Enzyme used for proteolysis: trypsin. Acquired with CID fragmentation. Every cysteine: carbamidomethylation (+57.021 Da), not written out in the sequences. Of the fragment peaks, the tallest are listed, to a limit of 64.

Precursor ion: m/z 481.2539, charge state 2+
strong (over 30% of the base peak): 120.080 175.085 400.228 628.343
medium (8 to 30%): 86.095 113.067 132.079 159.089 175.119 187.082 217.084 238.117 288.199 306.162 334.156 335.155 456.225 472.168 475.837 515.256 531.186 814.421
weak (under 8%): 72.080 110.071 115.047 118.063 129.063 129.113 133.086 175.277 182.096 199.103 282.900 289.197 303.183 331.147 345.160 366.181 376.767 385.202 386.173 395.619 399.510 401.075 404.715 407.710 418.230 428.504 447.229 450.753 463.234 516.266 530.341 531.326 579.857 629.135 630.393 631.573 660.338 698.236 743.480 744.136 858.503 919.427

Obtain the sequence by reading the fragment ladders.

Precursor (2+) at m/z 481.2539: neutral mass 960.493 Da.

y series, C-terminal residue first, counted from water plus a proton (19.018):
y1 175.119: +156.101 = R
y2 303.183: +128.064 = Q
y3 400.228: +97.045 = P
y4 515.256: +115.028 = D
y5 628.343: +113.087 = L/I
y6 814.421: +186.078 = W
Beyond the last y ion, up to the whole peptide (MH+): 147.08 = F

The match is the peptide FWLDPQR. Its calculated mass is 960.482 Da. Telling L from I takes more than these masses.

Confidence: 0.90
Assigned peaks: 628.343 y5; 400.228 y3; 120.080 imm F; 306.162 a2; 515.256 y4; 334.156 b2; 175.119 y1; 814.421 y6; 86.095 imm L/I; 159.089 imm W; 407.710 y6++; 129.113 imm R; 303.183 y2